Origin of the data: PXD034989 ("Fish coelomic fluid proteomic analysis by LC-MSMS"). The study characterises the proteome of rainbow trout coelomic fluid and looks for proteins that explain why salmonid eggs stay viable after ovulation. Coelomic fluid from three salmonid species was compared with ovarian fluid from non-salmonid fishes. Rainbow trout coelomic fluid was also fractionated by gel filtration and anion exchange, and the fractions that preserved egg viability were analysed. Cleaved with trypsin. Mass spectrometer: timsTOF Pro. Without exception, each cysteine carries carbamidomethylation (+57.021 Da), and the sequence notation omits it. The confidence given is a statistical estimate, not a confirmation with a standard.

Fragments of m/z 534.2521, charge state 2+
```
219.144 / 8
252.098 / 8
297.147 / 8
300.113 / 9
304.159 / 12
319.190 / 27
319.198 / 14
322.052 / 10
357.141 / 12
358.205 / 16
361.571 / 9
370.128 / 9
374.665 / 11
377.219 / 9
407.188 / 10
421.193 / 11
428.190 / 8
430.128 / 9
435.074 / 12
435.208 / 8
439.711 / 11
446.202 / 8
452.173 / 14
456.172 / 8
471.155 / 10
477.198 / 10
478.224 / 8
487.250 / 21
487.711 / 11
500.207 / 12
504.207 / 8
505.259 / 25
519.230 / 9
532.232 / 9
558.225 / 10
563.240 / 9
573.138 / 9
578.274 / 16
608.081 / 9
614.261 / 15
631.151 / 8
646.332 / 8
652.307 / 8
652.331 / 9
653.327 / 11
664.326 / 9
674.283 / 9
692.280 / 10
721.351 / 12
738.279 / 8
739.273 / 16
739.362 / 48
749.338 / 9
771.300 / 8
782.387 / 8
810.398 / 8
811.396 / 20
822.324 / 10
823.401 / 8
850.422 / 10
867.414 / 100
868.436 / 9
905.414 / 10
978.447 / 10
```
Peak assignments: y9 = 867.414; y7 = 739.362; y5 = 505.259; y5-H2O = 487.250; y4-H2O = 358.205; y3 = 319.198; y7-H2O = 721.351; y10-H2O = 978.447; b7 = 692.280; b6 = 563.240; y6 = 652.331; b7-H2O = 674.283; y8 = 810.398
Assignment: AEGASFEGTAK
Match probability: 0.99
PTMs: none | Elemental formula: C45H70N12O18 | Error: -3.2 ppm | Intensity explained: 35% | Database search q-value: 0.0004 | Measured neutral mass: 1066.490 Da